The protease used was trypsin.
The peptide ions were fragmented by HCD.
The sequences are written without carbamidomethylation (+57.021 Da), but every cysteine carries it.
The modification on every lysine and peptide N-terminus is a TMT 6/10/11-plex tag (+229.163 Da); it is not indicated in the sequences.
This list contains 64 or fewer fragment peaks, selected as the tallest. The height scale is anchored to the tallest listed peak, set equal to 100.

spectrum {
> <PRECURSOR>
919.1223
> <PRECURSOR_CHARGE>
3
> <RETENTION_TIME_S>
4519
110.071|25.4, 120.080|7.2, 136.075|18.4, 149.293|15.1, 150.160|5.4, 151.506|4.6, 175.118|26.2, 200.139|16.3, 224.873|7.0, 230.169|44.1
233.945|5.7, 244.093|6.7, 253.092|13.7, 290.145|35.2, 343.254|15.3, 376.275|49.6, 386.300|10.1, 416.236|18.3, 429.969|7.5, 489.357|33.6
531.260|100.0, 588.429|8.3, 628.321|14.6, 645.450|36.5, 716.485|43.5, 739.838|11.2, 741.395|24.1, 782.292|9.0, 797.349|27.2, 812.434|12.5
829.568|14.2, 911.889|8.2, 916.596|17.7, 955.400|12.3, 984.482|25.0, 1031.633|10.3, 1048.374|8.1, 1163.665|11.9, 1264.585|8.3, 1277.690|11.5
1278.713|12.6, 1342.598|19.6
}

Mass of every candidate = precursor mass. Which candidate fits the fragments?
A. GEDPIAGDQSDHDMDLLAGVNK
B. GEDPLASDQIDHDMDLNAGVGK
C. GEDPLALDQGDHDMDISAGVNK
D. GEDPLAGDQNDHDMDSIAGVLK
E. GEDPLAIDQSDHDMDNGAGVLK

It is D, GEDPLAGDQNDHDMDSIAGVLK. Tally of matched b and y ions: 7 for A, 6 for B, 6 for C, 17 for D and 10 for E.

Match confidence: almost certain
Annotated peaks:
b3	531.26
y1	376.28
cleaved tag	230.17
y5	716.49
y4	645.45
y2	489.36
b13^2	797.35
imm(H)	110.07
b8	984.48
b5	741.40
b2	416.24
y7	916.60
b4	628.32
y6	829.57
DH internal	253.09
b6	812.43
b16-17^2	955.40
y10	1277.69
b12^2	739.84
y8	1031.63
y3	588.43
DQ internal	244.09